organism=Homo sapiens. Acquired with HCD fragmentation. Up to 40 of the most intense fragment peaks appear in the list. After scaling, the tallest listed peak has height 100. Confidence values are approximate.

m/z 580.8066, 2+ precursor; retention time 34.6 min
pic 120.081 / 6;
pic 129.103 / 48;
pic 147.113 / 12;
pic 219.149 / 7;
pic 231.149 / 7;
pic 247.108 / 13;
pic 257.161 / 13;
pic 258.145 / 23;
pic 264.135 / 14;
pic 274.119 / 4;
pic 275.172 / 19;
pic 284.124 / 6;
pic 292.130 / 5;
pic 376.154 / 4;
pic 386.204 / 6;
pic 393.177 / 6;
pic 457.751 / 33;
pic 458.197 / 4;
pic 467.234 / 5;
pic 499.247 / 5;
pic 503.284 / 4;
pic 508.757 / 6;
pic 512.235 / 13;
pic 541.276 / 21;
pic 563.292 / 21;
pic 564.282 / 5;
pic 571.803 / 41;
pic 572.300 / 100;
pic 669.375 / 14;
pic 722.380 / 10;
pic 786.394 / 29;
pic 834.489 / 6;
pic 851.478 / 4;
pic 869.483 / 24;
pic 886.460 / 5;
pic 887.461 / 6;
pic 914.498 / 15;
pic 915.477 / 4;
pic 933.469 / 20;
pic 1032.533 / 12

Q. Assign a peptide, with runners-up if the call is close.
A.
  QYTVKHEQK: 99%

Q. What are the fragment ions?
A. 129.103 (y(1)-H2O); 147.113 (y(1)); 257.161 (y(2)-H2O); 258.145 (y(2)-NH3); 264.135 (a(2)); 274.119 (b(2)-H2O); 275.172 (y(2)); 292.130 (b(2)); 376.154 (b(3)-NH3); 386.204 (y(3)-H2O); 393.177 (b(3)); 499.247 (b(8)-NH3++); 541.276 (y(4)); 571.803 (parent-H2O++); 572.300 (parent-NH3++); 669.375 (y(5)); 851.478 (y(7)-H2O); 869.483 (y(7))

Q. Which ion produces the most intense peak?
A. Ion: parent-NH3++. m/z: 572.300. Corresponds to the whole peptide after loss of ammonia.

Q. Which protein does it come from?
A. Calreticulin-3 (CALR3, Q96L12), residues 94 to 102.